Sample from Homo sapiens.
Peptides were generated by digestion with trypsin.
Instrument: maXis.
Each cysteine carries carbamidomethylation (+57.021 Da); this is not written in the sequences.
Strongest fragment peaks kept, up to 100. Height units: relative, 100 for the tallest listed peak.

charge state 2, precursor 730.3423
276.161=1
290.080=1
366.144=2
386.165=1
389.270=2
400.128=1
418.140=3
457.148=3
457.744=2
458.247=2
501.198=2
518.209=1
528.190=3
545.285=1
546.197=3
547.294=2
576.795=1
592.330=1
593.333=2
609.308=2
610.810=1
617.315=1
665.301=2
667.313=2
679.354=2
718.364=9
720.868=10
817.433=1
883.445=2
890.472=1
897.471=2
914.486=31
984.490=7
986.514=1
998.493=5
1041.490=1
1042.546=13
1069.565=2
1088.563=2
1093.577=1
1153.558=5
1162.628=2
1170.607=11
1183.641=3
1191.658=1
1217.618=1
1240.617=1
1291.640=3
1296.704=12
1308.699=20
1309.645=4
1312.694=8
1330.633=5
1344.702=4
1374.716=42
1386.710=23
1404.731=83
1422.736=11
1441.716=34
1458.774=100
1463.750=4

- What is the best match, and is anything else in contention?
  ECQGAPVTASHFR
Posterior probability: 0.99

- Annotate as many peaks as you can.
  617.315: y5
718.364: y6
817.433: y7
914.486: y8
457.744: y8^2+
1042.546: y10
1170.607: y11
1330.633: y12
290.080: b2
418.140: b3
546.197: b5
576.795: y11-H2O^2+
400.128: b3-H2O
457.148: b4-H2O
528.190: b5-H2O

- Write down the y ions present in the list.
  y5, y6, y7, y8, y10, y11 and y12.

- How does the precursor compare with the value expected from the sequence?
  From the calculated m/z, 730.3410, an error of +1.8 ppm follows.

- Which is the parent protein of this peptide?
  Cartilage intermediate layer protein 2 (CILP2, Q8IUL8), residues 886 to 898.